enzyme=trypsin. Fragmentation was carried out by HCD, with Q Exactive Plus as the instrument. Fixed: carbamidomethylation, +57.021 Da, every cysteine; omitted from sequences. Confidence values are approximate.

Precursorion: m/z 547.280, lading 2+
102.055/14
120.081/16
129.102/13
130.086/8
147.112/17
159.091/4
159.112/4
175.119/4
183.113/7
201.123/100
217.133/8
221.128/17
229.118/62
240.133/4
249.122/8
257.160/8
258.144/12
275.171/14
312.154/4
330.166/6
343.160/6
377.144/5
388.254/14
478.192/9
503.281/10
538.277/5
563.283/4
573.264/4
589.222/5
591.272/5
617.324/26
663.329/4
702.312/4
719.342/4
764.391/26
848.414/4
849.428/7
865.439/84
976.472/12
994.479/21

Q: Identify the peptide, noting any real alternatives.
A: VETFNDLQK, probability 0.99

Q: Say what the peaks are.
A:
a2	201.123
y7	865.439
b2	229.118
y5	617.324
y6	764.391
y8	994.479
y1	147.112
internal TF-CO	221.128
F immonium	120.081
y2	275.171
E immonium	102.055
y3	388.254
y1-H2O	129.102
y8-H2O	976.472
y2-NH3	258.144
y4	503.281
internal TFND	478.192
internal TF	249.122
y2-H2O	257.160
y1-NH3	130.086
b3	330.166
internal NDL	343.160
prec-H2O++	538.277
b5	591.272
internal FND	377.144
b5-H2O	573.264
y7-NH3	848.414
a5	563.283
b3-H2O	312.154

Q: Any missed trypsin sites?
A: None were missed.

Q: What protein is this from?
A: Ribosomal protein L13 (AXG93_2834s1080, A0A176WFI2), residues 159 to 167; it is shared, with other genes numbering 1.

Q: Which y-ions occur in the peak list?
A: y1, y2, y3, y4, y5, y6, y7 and y8.